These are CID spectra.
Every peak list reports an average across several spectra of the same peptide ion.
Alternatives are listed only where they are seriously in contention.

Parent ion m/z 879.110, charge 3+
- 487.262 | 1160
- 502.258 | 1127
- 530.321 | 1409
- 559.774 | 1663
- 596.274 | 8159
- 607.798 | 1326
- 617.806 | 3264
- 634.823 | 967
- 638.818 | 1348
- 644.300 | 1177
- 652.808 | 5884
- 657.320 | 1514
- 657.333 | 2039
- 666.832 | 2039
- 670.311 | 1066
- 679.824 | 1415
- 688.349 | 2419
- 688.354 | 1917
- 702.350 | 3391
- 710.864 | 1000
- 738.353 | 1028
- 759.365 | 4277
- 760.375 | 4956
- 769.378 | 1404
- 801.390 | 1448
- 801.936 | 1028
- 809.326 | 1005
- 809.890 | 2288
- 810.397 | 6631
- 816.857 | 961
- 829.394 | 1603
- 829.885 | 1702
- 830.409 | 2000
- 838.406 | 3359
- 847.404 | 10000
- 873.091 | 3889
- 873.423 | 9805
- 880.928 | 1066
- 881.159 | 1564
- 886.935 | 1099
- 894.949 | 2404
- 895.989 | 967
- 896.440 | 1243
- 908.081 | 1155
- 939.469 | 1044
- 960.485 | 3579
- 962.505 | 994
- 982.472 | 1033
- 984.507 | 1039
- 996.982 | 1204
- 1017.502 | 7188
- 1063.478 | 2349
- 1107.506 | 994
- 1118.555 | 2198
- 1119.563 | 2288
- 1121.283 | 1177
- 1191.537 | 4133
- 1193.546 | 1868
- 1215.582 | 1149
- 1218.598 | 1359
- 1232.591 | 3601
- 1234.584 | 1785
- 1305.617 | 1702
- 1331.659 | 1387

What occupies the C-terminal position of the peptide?
Arginine, written R.

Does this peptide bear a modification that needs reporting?
No reportable modification.

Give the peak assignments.
530.32 -> y4, 760.38 -> y6 +DD, 847.40 -> y7 +S, 960.49 -> y8 +I, 1017.50 -> y9 +G, 1118.56 -> y10 +T, 559.77 -> y10++, 1232.59 -> y11 +N, 1331.66 -> y12 +V, 1218.60 -> y21++, 1063.48 -> b10, 1191.54 -> b11 +Q, 596.27 -> b11++, 652.81 -> b12++ +L, 702.35 -> b13++ +V, 759.37 -> b14++ +N, 809.89 -> b15++ +T, 838.41 -> b16++ +G, 894.95 -> b17++ +I, 829.39 -> y7-H2O, 1215.58 -> y11-NH3, 607.80 -> y11-H2O++, 657.33 -> y12-H2O++, 644.30 -> b12-NH3++, 801.39 -> b15-NH3++, 829.89 -> b16-NH3++, 873.09 -> prec-H2O+++, 873.42 -> prec-NH3+++, 1119.56 -> y10 M+1

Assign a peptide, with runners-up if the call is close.
1) AAGFEHVGFFQLVNTGISDDLLER: 0.99

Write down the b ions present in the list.
b10, b11, b12, b13, b14, b15, b16 and b17.

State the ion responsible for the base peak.
That's y7 at m/z 847.404, in other words the last 7 residues (SDDLLER), charge 1+.

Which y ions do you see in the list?
y4, y6, y7, y8, y9, y10, y11, y12 and y21.

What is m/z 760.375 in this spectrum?
The m/z 760.375 peak is y6, meaning the last 6 residues (DDLLER), charge 1+.